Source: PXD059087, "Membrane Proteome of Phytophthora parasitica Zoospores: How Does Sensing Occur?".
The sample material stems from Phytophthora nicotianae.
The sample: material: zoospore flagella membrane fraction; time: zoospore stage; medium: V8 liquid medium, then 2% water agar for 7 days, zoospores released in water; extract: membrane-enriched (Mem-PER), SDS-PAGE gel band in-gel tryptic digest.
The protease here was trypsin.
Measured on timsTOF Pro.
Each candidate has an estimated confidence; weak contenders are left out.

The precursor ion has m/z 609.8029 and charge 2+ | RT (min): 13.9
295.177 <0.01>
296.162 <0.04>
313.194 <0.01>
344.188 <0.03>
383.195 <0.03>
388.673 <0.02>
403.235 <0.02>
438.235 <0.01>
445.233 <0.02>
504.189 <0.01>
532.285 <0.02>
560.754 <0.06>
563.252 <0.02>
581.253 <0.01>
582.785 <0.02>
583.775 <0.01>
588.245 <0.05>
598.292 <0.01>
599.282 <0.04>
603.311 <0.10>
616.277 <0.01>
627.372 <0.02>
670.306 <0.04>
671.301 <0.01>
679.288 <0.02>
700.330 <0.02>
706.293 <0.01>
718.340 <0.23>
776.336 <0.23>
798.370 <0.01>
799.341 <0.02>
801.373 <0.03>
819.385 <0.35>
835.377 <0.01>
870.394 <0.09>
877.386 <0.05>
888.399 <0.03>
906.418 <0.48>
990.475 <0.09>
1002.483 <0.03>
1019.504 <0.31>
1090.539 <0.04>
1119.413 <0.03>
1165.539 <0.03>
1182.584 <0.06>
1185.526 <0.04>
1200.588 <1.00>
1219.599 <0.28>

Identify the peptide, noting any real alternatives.
QALSTDAEIDR, 0.99

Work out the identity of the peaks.
y3	403.235
y5	603.311
y6	718.340
y7	819.385
y8	906.418
y9	1019.504
y10	1090.539
y6-H2O	700.330
y7-H2O	801.373
y9-NH3	1002.483
b3-H2O	295.177
b3-NH3	296.162
b4-NH3	383.195
b7-NH3	670.306
b8-H2O	798.370
b8-NH3	799.341
Probably co-isolated: TELTPNMGSDR, charge 2, m/z 610.78; its peaks: b4 445.233, y6 679.288, y7 776.336, y8 877.386, y9 990.475